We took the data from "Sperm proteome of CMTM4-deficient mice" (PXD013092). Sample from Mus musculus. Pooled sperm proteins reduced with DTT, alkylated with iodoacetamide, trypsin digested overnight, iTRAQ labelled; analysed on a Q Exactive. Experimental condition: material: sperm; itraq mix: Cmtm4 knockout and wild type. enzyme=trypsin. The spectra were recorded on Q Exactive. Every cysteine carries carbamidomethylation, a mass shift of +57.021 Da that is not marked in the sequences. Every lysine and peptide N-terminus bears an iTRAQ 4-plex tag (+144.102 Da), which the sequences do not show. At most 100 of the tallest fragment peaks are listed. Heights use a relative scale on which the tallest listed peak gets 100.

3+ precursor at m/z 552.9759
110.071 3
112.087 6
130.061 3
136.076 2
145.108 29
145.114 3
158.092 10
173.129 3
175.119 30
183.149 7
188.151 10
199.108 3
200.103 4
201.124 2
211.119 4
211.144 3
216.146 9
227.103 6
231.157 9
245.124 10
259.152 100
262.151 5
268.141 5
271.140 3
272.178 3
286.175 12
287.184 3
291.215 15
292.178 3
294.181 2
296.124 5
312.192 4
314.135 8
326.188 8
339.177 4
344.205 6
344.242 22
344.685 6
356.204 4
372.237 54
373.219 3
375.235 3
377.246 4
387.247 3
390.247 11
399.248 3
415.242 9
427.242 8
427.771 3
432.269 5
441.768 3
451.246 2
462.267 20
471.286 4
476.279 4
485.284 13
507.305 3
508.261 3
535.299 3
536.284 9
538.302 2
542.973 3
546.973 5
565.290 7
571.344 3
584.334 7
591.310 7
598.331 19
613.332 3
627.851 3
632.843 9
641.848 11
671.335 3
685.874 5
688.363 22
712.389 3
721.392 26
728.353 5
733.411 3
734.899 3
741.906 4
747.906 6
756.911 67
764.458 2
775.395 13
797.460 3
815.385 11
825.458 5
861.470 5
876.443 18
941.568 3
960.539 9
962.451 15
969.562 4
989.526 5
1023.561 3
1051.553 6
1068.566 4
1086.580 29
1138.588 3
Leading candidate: AAGARPLTSPESLSR
Confidence: firm
Alternatives: none
PTMs: only the fixed ones
Elemental formula: C67[13C]3H121N22[15N]O23
Error: -1.1 ppm
Explained intensity: 46%
Bond coverage: 14 of 14
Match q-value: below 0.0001
Protein's organism: Mus musculus
Observed mass: 1655.906 Da
What each peak is:
112.087 → Imm-R-NH3
145.108 → cleaved tag
158.092 → y1-NH3
175.119 → y1
188.151 → a1
200.103 → int AGA
216.146 → b1
245.124 → y2-NH3
262.151 → y2
286.175 → b5++
287.184 → b2
294.181 → int PLT-H2O
296.124 → int SPE-H2O
312.192 → int PLT
314.135 → int SPE
344.205 → b3
344.685 → y6++
356.204 → int AGAR
375.235 → y3
387.247 → a4
415.242 → b4
441.768 → b8++
462.267 → y4
476.279 → b9-H2O++
485.284 → b9++
546.973 → prec-H2O+++
571.344 → b5
591.310 → y5
598.331 → b11++
613.332 → y11-NH3++
632.843 → b12-H2O++
641.848 → b12++
671.335 → y6-NH3
685.874 → y13++
688.363 → y6
712.389 → y14-H2O++
721.392 → y14++
741.906 → b14++
764.458 → b7-NH3
775.395 → y7
876.443 → y8
941.568 → a9
969.562 → b9
989.526 → y9
1068.566 → y10-H2O
1086.580 → y10